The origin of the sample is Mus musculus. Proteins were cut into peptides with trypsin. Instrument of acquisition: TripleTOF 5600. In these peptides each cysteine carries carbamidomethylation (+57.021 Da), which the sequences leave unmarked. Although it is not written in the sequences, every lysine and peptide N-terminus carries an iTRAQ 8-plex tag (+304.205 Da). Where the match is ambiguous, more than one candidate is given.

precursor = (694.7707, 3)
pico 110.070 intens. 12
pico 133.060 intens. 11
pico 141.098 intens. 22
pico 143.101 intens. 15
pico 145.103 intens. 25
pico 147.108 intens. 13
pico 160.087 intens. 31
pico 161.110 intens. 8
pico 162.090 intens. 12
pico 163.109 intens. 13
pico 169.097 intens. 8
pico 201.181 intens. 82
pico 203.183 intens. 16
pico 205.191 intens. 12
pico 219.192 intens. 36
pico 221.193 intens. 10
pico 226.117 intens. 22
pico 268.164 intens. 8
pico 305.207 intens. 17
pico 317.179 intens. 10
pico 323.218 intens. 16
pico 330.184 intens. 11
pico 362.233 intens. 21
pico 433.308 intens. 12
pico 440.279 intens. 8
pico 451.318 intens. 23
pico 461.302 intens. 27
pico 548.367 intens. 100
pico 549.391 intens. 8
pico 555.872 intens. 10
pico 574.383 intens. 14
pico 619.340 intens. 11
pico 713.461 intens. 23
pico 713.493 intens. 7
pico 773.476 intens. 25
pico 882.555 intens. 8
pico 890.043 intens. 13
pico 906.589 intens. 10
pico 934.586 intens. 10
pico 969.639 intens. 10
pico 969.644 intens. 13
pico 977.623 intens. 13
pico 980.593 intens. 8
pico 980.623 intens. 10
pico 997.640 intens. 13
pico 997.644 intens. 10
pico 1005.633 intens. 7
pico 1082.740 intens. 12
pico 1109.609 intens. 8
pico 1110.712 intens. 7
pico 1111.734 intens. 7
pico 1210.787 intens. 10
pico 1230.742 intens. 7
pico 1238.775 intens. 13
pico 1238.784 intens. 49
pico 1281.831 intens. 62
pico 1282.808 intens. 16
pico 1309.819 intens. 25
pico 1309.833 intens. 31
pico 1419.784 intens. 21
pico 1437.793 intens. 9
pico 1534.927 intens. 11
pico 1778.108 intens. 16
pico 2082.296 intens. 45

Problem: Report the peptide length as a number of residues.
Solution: 14 residues in total.

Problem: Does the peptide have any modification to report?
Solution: No.

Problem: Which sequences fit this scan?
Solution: GVLRPAVLQAPQPK
Match confidence: confident

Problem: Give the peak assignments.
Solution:
| m/z | ion |
|---|---|
| 268.164 | int(PAV) |
| 362.233 | b1 |
| 433.308 | a2 |
| 451.318 | y1 |
| 461.302 | b2 |
| 548.367 | y2 |
| 555.872 | b8^2 |
| 574.383 | b3 |
| 713.461 | b4-NH3 |
| 773.476 | y4 |
| 969.644 | a7 |
| 980.623 | b7-NH3 |
| 997.644 | b7 |
| 1110.712 | b8 |
| 1210.787 | a9 |
| 1238.784 | b9 |
| 1281.831 | a10 |
| 1309.819 | b10 |
| 1534.927 | b12 |
| 2082.296 | precursor |

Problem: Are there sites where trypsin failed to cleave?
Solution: None were missed.

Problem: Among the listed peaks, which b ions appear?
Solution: b1, b2, b3, b7, b8, b9, b10 and b12.